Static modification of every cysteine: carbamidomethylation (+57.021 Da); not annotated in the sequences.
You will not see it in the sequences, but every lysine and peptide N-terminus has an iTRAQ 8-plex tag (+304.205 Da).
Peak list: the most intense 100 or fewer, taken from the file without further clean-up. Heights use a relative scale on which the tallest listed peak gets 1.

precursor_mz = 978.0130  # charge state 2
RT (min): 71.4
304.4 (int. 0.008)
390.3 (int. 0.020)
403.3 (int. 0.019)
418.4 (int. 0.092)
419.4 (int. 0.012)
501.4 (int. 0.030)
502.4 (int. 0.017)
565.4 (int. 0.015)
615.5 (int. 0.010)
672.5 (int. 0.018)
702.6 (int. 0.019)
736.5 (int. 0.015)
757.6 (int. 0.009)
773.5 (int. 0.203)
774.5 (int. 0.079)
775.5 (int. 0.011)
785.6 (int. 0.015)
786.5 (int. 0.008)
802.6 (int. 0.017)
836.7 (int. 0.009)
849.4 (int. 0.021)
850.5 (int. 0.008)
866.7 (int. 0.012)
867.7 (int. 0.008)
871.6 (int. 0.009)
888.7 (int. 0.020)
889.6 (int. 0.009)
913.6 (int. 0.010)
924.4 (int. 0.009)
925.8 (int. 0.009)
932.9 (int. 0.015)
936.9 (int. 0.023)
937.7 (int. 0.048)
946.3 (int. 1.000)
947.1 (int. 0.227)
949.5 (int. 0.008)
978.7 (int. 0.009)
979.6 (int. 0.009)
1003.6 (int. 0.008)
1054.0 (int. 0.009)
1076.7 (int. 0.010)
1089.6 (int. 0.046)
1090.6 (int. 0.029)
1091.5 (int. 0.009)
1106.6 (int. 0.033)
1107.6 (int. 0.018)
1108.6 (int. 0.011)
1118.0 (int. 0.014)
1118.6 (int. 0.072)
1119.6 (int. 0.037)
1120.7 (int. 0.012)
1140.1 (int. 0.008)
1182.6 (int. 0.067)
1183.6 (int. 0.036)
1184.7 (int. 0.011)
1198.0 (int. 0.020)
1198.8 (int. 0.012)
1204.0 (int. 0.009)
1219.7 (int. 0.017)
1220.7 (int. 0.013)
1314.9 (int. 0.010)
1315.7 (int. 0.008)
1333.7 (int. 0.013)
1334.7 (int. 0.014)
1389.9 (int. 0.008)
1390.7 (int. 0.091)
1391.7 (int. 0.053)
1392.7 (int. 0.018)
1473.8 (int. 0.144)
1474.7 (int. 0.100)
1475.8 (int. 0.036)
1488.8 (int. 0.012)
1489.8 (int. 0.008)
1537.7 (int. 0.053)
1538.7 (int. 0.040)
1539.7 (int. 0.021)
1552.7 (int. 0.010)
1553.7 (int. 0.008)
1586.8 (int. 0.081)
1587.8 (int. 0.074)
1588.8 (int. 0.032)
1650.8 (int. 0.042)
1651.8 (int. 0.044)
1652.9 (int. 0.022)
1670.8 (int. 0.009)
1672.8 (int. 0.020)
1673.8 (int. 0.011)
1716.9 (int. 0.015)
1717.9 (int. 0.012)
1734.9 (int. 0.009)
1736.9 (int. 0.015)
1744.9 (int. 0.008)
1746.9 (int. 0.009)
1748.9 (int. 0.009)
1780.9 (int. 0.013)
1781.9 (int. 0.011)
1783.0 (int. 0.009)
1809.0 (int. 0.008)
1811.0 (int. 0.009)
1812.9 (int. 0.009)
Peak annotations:
- 390.3: a1
- 418.4: b1
- 419.4: b1 M+1
- 773.5: y7
- 774.5: y7 M+1
- 849.4: b5
- 850.5: b5 M+1
- 888.7: y8
- 889.6: y8 M+1
- 1089.6: y9-NH3
- 1090.6: y9-NH3 M+1
- 1106.6: y9
- 1107.6: y9 M+1
- 1182.6: b7
- 1183.6: b7 M+1
- 1390.7: y12
- 1391.7: y12 M+1
- 1537.7: y13
- 1538.7: y13 M+1
Call: IM[Oxidation]GNIW[Dioxidation]DASLVVER
Probability: 90%
Molecular formula: C78[13C]7H139N22[15N]O27S; Calculated mass: 1954.0137 Da; Precursor mass error: -1.1 ppm; Explained intensity: 25%; Backbone bonds with an ion: 5 of 13; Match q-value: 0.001; Neutral mass: 1954.011 Da

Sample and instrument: The sample is from Rattus rattus. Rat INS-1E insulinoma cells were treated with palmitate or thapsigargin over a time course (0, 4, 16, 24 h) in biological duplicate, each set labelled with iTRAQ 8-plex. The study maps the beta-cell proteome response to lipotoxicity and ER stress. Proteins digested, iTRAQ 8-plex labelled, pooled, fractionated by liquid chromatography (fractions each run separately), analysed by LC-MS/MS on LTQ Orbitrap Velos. Sample conditions: material: INS-1E insulinoma cells; strain: INS-1E. The protein sample was treated with trypsin for digestion. The mass spectrometer used was LTQ Orbitrap Velos, with CID as the fragmentation method. Fragment masses are of low resolution, good to about 0.5 m/z.